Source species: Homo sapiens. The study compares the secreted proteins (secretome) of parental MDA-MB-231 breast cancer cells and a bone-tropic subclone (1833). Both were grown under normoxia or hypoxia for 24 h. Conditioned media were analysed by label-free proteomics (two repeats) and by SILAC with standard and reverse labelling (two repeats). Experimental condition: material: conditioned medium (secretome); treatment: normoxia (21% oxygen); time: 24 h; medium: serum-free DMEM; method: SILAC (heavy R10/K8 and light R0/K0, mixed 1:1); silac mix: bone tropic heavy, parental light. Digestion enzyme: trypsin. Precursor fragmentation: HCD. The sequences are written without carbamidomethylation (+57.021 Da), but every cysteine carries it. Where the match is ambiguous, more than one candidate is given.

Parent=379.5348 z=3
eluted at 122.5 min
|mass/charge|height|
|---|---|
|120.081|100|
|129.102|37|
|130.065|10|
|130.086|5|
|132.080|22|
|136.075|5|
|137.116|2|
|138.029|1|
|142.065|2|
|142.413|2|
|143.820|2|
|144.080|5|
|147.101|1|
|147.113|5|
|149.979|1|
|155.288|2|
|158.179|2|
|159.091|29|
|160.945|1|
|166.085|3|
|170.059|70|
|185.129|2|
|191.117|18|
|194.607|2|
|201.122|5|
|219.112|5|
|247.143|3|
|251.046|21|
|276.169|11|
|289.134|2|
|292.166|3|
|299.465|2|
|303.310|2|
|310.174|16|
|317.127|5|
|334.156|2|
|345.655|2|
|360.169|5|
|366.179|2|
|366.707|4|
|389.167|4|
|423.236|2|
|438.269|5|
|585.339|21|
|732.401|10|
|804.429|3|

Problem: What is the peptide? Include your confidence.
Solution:
- WFAFFKYK, probability 0.99

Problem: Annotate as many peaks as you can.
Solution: 147.113 -> y1, 310.174 -> y2, 438.269 -> y3, 585.339 -> y4, 732.401 -> y5, 366.707 -> y5²⁺, 334.156 -> b2, 129.102 -> y1-H2O, 130.086 -> y1-NH3, 292.166 -> y2-H2O, 191.117 -> internal-FA-CO, 219.112 -> internal-FA, 276.169 -> internal-FK, 366.179 -> internal-FAF, 423.236 -> internal-FFK, 120.081 -> imm F, 136.075 -> imm Y, 159.091 -> imm W

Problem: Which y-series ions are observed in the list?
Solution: y1, y2, y3, y4 and y5.